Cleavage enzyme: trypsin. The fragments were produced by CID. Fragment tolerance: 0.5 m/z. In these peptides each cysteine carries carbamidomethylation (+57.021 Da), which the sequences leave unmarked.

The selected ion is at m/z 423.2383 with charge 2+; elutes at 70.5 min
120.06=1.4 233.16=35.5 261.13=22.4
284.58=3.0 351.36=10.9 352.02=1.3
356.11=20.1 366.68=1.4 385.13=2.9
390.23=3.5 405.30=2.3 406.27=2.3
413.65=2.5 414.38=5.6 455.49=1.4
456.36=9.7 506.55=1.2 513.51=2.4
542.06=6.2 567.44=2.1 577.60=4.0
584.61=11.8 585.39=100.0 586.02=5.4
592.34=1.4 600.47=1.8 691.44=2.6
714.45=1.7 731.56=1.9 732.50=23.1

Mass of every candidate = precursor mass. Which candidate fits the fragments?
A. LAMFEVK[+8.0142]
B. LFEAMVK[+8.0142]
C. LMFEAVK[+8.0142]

Option B, LFEAMVK[+8.0142]. Tally of matched b and y ions: 4 for A, 9 for B and 4 for C.

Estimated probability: 99%
Annotated peaks:
585.39,y5
233.16,a2
732.50,y6
261.13,b2
456.36,y4
414.38,precursor-H2O++
390.23,b3
691.44,b6
567.44,y5-H2O
714.45,y6-H2O
592.34,b5